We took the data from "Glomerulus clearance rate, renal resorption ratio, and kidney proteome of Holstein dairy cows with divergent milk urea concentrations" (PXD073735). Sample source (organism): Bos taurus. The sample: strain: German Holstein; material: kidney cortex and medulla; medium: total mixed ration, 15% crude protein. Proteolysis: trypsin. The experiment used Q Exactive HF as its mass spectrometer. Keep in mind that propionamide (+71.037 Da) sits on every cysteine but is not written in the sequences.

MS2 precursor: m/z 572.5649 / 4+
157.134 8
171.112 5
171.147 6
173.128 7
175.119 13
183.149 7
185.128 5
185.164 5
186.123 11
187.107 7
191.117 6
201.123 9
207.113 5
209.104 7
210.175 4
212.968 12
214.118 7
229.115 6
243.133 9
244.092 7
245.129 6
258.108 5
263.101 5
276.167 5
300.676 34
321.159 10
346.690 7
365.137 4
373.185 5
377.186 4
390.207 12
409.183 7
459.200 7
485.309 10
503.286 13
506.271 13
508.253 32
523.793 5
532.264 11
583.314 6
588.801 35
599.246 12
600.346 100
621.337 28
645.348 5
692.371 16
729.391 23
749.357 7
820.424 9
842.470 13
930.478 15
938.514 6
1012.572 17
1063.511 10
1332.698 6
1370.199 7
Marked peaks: int. LA-CO 157.134; int. GL 171.112; y1 175.119; int. LA 185.128; b2 209.104; int. LE 243.133; int. EN 244.092; int. QE 258.108; y2 276.167; y5^2 300.676; b7^2 346.690; y3-NH3 373.185; y3 390.207; b4 409.183; y4 503.286; b5 508.253; b10^2 532.264; y5-NH3 583.314; b11^2 588.801; y5 600.346; b6 621.337; b7 692.371; y6 729.391; b8 820.424; y7 842.470; y8-NH3 938.514; y9 1012.572; b10 1063.511; b13 1332.698
Sequences that fit:
#1 HAAEVLAQENLVGLLEPINTR (confidence 0.99)
Chemical formula: C100H167N29O32
Theoretical neutral mass: 2286.2332 Da
Share of listed intensity explained: 69%
Bond coverage: 17 of 20
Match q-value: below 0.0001
Neutral mass: 2286.230 Da
Order not shown by the fragments: H1-A2, A3-E4, E9-N10